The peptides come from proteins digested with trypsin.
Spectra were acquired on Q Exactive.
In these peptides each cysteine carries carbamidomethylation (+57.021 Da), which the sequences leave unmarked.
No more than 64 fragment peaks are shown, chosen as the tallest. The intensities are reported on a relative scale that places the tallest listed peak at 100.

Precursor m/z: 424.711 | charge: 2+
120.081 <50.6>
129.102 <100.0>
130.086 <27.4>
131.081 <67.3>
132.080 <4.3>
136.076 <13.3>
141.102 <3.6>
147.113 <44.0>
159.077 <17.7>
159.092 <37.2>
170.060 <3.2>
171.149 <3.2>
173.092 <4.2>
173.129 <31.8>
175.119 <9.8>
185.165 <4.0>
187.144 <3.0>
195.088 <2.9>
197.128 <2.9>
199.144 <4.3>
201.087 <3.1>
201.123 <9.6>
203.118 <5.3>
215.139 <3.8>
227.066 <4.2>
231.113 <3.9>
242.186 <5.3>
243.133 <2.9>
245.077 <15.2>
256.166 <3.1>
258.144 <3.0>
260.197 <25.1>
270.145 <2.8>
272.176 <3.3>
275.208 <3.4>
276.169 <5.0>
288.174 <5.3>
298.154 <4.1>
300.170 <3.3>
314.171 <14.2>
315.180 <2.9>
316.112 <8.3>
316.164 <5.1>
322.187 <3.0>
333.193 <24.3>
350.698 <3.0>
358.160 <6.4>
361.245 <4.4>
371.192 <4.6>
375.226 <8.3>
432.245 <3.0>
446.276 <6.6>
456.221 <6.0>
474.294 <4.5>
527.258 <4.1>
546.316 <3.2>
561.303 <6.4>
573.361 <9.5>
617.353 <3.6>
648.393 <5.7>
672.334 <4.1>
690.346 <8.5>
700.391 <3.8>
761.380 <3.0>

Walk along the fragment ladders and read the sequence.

Precursor m/z 424.711, charge 2+, neutral mass 847.407 Da.

y series from the C-terminal end, starting value H2O + H+ (19.018):
y1 147.113: +128.095 = K
y2 333.193: +186.080 = W
y3 446.276: +113.083 = L/I
y4 561.303: +115.027 = D
y5 690.346: +129.043 = E
y6 761.380: +71.034 = A
MH+ exceeds the last y ion by 87.03, corresponding to S

It matches SAEDLWK, which is 847.408 Da by calculation. Telling L from I takes more than these masses.

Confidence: firm
Fragment annotation: 129.10: y1-H2O; 130.09: y1-NH3; 131.08: a2; 147.11: y1; 159.08: b2; 159.09: imm(W); 315.18: y2-H2O; 316.11: int. AED; 316.16: y2-NH3; 333.19: y2; 358.16: int. EDL; 446.28: y3; 561.30: y4; 672.33: y5-H2O; 690.35: y5; 761.38: y6